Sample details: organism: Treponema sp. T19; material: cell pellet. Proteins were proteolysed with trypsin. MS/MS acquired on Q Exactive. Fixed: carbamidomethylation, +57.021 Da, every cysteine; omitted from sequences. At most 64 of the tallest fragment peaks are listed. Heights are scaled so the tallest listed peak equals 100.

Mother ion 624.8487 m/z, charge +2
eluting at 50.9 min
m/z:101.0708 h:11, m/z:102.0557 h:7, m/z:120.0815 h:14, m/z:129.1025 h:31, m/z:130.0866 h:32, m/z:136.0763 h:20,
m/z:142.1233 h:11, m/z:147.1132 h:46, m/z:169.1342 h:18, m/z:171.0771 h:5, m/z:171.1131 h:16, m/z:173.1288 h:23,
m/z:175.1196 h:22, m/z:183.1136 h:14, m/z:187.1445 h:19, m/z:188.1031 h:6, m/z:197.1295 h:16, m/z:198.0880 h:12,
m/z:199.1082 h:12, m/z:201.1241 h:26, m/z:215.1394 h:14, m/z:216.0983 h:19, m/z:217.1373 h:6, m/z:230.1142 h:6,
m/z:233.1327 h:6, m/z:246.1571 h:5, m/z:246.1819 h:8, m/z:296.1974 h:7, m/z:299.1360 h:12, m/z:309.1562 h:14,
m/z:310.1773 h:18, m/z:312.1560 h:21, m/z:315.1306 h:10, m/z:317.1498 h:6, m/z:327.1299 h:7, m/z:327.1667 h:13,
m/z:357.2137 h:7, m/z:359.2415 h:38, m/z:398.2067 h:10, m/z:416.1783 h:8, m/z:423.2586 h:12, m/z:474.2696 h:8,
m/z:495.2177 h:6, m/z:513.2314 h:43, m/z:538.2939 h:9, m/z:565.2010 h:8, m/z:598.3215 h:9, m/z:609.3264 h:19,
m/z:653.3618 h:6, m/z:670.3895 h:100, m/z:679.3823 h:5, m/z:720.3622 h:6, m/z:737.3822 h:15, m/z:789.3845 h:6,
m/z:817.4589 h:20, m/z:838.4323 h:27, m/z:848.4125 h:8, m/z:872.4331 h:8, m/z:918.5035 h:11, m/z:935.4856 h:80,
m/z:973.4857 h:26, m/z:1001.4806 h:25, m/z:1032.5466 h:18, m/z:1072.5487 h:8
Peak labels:
147.11 → y1
310.18 → y2
423.26 → y3
538.29 → y4
609.33 → y5
737.38 → y6
838.43 → y7
935.49 → y8
201.12 → b2
129.10 → y1-H2O
130.09 → y1-NH3
720.36 → y6-NH3
183.11 → b2-H2O
296.20 → b3-H2O
173.13 → a2
309.16 → internal PTQ-H2O
315.13 → internal QAD
327.17 → internal PTQ
398.21 → internal PTQA
416.18 → internal TQAD
513.23 → internal PTQAD
101.07 → imm(Q)
136.08 → imm(Y)
Rank 1: LSIPTQADLYK - 99%
Chemical formula: C57H93N13O18; Precursor error: +5.4 ppm; Intensity explained: 46%; Bonds covered: 9 of 10; Observed mass: 1247.683 Da; Residues the ladder does not order: L1-S2